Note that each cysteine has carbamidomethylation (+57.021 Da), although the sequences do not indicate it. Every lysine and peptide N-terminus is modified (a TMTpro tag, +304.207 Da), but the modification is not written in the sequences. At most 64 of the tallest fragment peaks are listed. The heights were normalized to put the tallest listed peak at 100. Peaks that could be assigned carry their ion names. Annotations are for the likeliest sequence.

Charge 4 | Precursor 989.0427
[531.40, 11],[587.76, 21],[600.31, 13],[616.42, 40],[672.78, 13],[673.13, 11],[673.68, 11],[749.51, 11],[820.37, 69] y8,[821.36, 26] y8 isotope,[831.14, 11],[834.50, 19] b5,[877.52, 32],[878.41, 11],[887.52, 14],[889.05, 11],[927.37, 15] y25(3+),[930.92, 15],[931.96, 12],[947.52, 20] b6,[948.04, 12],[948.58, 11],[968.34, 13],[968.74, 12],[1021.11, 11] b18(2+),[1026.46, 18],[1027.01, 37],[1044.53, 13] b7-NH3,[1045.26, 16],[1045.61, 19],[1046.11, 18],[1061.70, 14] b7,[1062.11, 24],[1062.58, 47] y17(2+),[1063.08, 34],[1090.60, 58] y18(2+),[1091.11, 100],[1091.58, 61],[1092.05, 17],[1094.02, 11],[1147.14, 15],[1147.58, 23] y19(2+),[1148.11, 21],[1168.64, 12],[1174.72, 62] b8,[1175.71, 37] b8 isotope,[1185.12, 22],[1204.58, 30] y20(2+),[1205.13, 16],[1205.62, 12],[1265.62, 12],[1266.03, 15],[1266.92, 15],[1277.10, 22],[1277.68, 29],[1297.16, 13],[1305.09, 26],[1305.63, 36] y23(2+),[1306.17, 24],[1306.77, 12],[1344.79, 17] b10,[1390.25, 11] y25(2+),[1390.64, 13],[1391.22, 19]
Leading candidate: TITDVINIGIGGSDLGPLM[Oxidation]VTEALKPYSSGGPR
Probability: 0.90
Formula: C162[13C]14H292N40[15N]4O55S
Theoretical neutral mass: 3952.1476 Da
Mass error: -1.5 ppm
Matched intensity: 35%
Backbone bonds with an ion: 11 of 32
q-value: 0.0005
Source protein: Glucose-6-phosphate isomerase (GPI, P06744)

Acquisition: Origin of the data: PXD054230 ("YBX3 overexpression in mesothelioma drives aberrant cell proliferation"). Sample source (organism): Homo sapiens. Sample conditions: material: cultured cells; mixed conditions: mesothelioma patient-derived cell lines 7T, 8T, 13T and healthy primary control cells. The digest was prepared with trypsin. Mass spectrometer: Orbitrap Fusion Lumos. Fragmentation method: CID. Fragments were measured at unit resolution, so match them within 0.5 m/z.